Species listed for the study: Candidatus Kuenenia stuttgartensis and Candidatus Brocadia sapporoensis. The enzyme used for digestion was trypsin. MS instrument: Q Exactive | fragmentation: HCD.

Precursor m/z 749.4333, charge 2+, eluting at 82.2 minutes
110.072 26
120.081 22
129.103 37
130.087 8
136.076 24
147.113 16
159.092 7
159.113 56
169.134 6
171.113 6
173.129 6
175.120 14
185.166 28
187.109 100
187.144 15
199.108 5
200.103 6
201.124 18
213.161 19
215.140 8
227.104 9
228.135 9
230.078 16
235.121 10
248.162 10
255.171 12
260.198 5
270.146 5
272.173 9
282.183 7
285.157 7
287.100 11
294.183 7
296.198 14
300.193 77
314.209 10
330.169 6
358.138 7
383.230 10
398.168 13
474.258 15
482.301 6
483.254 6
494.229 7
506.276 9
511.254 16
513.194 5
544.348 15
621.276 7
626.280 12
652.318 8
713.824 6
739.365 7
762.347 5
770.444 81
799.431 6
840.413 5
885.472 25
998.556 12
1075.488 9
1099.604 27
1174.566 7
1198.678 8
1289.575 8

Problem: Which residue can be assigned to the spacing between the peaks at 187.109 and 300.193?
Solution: The residue mass of leucine or isoleucine (L/I) is 113.084, which matches the gap of 113.084.

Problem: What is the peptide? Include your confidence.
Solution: SVLVTIDPEGNILK
Probability: 99%

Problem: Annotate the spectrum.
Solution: y(1) = 147.113; y(2) = 260.198; y(5) = 544.348; y(7) = 770.444; y(8) = 885.472; y(9) = 998.556; y(10) = 1099.604; y(11) = 1198.678; b(2) = 187.109; b(3) = 300.193; y(1)-H2O = 129.103; y(1)-NH3 = 130.087; b(3)-H2O = 282.183; b(5)-H2O = 482.301; a(2) = 159.113; VT-CO internal = 173.129; VL-CO internal = 185.166; TI-CO internal = 187.144; PE-CO internal = 199.108; VT internal = 201.124; VL internal = 213.161; TI internal = 215.140; PE internal = 227.104; NI internal = 228.135; GNI internal = 285.157; LVT-H2O internal = 296.198; LVT internal = 314.209; TID internal = 330.169; PEGN internal = 398.168; PEGNI internal = 511.254
Probably mixed in: NDGAVAPTPHDVGSYFDFSPR, charge 3, m/z 750.35; its peaks: y(1) = 175.120; b(2) = 230.078; y(2) = 272.173; b(3) = 287.100; b(4) = 358.138; y(4) = 506.276; b(11) = 1075.488; y(10) = 1174.566